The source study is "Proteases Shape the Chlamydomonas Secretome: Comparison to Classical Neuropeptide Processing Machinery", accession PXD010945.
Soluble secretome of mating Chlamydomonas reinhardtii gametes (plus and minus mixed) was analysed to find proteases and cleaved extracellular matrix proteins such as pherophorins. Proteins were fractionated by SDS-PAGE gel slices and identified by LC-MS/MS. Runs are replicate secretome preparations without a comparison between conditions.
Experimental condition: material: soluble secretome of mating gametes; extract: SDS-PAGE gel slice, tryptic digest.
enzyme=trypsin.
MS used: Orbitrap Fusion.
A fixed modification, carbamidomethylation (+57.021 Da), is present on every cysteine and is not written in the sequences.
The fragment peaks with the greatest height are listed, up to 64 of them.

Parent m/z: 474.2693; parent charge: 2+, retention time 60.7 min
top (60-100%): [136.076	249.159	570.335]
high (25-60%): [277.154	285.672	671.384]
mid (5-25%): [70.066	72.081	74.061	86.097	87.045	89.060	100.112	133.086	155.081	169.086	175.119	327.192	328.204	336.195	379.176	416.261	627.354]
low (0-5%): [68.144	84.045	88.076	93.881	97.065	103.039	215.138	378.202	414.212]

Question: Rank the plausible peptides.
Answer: YLTPGGLAR, probability 0.98

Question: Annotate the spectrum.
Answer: y6 at 570.335, a2 at 249.159, Y immonium at 136.076, y6^2 at 285.672, y7 at 671.384, b2 at 277.154, L/I immonium at 86.097, P immonium at 70.066, y7-H2O^2 at 327.192, y1 at 175.119, T immonium at 74.061, y4 at 416.261, y7^2 at 336.195, int(PG) at 155.081, int(LT) at 215.138, b3 at 378.202

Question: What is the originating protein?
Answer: Uncharacterized protein (CHLRE_12g488450v5, A8ILD5), residues 61 to 69; number of other genes with the same peptide: 1.

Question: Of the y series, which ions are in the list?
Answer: y1, y4, y6 and y7.

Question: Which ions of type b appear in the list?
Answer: b2 and b3.